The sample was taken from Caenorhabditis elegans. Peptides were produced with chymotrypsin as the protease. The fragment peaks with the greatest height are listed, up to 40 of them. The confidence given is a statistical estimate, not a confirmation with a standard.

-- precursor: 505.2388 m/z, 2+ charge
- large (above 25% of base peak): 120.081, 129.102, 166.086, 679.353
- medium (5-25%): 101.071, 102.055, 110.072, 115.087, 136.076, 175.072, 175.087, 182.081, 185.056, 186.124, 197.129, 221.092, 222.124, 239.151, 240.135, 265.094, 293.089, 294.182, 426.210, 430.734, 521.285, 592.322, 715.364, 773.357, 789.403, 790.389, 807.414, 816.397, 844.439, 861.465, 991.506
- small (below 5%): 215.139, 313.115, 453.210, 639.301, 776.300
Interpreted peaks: 166.09 y1; 521.29 y4; 592.32 y5; 679.35 y6; 807.41 y7; 773.36 b7; 789.40 y7-H2O; 790.39 y7-NH3; 185.06 b2-H2O; 313.12 b3-H2O; 175.07 a2; 101.07 immonium Q; 120.08 immonium F
Best candidate: DSQSARQAF
Confidence in the match: 99%
Formula: C41H64N14O16 | Mass error: +0.6 ppm | Intensity explained: 40% | Bonds covered: 6 of 8 | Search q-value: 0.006 | From protein: Large ribosomal subunit protein eL8 (rpl-7A, Q966C6) | Location: 89-97 | Species: Caenorhabditis elegans | Residues the ladder does not order: D1-S2, R6-Q7